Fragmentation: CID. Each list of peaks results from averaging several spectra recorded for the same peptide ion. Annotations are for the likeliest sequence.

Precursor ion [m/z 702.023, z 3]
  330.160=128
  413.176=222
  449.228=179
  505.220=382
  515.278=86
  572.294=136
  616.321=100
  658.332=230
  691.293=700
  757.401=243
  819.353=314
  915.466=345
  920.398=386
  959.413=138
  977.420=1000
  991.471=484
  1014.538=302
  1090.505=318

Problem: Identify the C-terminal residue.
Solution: That is lysine (K).

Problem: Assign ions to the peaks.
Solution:
977.42: y9
691.29: y6
920.40: y8
505.22: y5
915.47: b9
1090.51: y10
819.35: y7
1014.54: b10
757.40: b7
658.33: b6
959.41: y9-H2O
330.16: b3

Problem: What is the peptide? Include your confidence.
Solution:
1. LESLSQVTGVLGTQWGDEGK 99%

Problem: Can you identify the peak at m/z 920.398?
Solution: m/z: 920.398 | Ion: y8 | Description: the last 8 residues (TQWGDEGK), charge 1+

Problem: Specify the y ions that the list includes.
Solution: y5, y6, y7, y8, y9 and y10.